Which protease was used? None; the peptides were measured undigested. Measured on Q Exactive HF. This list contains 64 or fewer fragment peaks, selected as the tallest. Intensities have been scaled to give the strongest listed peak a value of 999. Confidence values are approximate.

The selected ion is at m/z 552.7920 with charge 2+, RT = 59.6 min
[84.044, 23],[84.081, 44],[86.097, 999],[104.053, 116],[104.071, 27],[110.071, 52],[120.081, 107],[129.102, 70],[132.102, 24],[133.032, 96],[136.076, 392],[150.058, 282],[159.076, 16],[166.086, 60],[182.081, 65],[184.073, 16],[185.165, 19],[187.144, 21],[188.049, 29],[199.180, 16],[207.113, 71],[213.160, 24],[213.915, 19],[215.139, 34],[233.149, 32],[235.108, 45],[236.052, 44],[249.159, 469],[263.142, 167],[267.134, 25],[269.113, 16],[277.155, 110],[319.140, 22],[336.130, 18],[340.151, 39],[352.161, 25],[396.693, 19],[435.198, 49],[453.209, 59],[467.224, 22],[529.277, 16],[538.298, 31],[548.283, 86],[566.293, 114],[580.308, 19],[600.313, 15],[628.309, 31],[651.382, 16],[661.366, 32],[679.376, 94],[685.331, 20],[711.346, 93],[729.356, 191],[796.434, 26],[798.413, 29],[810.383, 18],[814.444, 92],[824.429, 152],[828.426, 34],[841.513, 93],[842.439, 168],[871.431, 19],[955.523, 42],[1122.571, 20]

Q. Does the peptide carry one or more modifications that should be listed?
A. No modifications to list.

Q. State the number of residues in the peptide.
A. Number of residues: 9.

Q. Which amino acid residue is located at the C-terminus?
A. Residue: methionine (M).

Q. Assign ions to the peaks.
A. 150.058 [y1], 263.142 [y2], 828.426 [y7], 277.155 [b2], 628.309 [b5], 729.356 [b6], 842.439 [b7], 955.523 [b8], 711.346 [b6-H2O], 824.429 [b7-H2O], 249.159 [a2], 600.313 [a5], 814.444 [a7], 185.165 [internal-IV-CO], 187.144 [internal-TI-CO], 213.160 [internal-IV], 215.139 [internal-TI], 352.161 [internal-VDH], 453.209 [internal-VDHT], 467.224 [internal-DHTI], 86.097 [imm(L/I)], 104.053 [imm(M)], 110.071 [imm(H)], 136.076 [imm(Y)]

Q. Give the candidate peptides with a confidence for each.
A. YIVDHTIIM - 99%

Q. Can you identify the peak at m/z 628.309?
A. Ion: b5. m/z: 628.309. Corresponds to the first 5 residues (YIVDH), charge 1+.